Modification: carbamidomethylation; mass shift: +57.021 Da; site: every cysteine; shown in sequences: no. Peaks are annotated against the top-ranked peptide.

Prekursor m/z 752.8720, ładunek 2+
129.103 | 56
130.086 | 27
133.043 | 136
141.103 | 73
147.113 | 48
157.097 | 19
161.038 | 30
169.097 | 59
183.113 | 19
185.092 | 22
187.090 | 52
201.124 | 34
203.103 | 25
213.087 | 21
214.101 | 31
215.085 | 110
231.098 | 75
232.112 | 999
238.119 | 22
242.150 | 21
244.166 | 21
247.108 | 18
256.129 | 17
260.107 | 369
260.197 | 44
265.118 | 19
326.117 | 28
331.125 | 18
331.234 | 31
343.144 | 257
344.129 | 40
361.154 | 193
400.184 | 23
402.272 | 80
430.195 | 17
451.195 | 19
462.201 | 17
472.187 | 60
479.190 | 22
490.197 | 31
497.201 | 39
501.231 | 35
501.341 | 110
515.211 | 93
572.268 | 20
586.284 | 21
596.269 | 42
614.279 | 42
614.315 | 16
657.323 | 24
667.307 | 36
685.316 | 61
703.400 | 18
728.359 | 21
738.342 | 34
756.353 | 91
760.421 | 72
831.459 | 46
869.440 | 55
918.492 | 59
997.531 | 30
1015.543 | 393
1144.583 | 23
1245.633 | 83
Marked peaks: 129.103 -> y1-H2O+, 130.086 -> y1-NH3+, 133.043 -> a1+, 147.113 -> y1+, 157.097 -> internal-PS-CO, 183.113 -> internal-VT-H2O, 185.092 -> internal-PS, 201.124 -> internal-VT, 203.103 -> internal-TE-CO, 213.087 -> internal-TE-H2O, 231.098 -> internal-TE, 232.112 -> a2+, 238.119 -> internal-PSA-H2O, 242.150 -> internal-VAA, 256.129 -> internal-PSA, 260.107 -> b2+, 260.197 -> y2+, 331.125 -> internal-AGSD, 331.234 -> y3+, 343.144 -> b3-H2O+, 361.154 -> b3+, 400.184 -> internal-PSAGS, 402.272 -> y4+, 462.201 -> a4+, 472.187 -> b4-H2O+, 490.197 -> b4+, 501.341 -> y5+, 515.211 -> internal-PSAGSD, 614.315 -> y13-H2O++, 703.400 -> y7+, 760.421 -> y8+, 831.459 -> y9+, 918.492 -> y10+, 997.531 -> y11-H2O+, 1015.543 -> y11+, 1144.583 -> y12+, 1245.633 -> y13+
Suggested sequence: CVTEPSAGSDVAAIK
Probability: 99%
Mods: only the fixed ones; Chemical formula: C62H105N17O24S; Precursor mass error: +3.7 ppm; Explained intensity: 77%; From protein: Medium-chain specific acyl-CoA dehydrogenase, mitochondrial (Acadm, P45952); Residues: 159-173; Species: Mus musculus; Precursor neutral mass: 1503.729 Da

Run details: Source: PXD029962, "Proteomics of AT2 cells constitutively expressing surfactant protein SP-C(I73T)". The sample was taken from Mus musculus. The proteins had been digested by trypsin. Run on Q Exactive HF, fragmented with HCD.